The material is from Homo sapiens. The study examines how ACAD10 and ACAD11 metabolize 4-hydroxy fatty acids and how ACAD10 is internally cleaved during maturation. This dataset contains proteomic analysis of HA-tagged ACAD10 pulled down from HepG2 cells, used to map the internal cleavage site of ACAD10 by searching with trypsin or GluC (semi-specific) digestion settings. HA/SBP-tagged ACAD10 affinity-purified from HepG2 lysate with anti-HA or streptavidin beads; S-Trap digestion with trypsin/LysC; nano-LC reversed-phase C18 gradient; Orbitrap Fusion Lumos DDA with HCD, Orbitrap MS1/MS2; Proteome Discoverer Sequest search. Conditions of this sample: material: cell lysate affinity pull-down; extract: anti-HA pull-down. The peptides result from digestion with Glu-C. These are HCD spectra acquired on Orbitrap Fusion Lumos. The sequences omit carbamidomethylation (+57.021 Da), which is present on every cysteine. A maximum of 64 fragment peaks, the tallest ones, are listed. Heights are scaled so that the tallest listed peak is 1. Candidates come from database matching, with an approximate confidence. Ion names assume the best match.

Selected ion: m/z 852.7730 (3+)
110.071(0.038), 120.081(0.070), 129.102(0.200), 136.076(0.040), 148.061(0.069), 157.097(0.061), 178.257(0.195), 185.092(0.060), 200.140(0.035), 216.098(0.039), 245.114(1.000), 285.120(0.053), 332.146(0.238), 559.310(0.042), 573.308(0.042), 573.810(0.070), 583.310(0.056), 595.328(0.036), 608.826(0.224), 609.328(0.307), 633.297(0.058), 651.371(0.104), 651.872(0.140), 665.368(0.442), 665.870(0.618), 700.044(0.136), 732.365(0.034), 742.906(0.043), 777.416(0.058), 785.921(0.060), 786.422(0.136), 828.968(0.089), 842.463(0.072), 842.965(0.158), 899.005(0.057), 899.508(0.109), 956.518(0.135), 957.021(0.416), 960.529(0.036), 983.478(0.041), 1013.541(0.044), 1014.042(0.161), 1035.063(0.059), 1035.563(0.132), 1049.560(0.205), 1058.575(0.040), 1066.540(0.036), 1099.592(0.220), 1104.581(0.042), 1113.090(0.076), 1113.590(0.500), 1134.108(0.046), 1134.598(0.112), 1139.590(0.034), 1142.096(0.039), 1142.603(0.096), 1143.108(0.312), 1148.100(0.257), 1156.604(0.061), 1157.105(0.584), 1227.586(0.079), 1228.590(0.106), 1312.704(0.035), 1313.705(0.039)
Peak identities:
136.076 → immonium Y
148.061 → y1
245.114 → y2
332.146 → y3
573.308 → b10^2
583.310 → int. PGSILD
608.826 → b11^2
609.328 → b11^2 M+1
665.368 → b12^2
665.870 → b12^2 M+1
777.416 → b15-NH3^2
785.921 → b15^2
842.463 → b16^2
899.005 → b17^2
899.508 → b17^2 M+1
956.518 → b18^2
1013.541 → b19^2
1104.581 → b21-NH3^2
1113.090 → b21^2
1148.100 → b22-NH3^2
1156.604 → b22^2
1227.586 → y12
1228.590 → y12 M+1
1312.704 → b12-NH3
1313.705 → b12-NH3 M+1
Proposed peptides:
#1 DRGRPYTLSVALPGSILDNAQSPE 99%
Modified residues: none
Elemental formula: C110H178N32O38
Calculated monoisotopic mass: 2555.2980 Da
Precursor mass error: -0.3 ppm
From protein: 28S rRNA (uridine-N(3))-methyltransferase (SPOUT1, Q5T280)
Residues: 68-91
Order not shown by the fragments: D1-V10, P13-S15, A20-Q21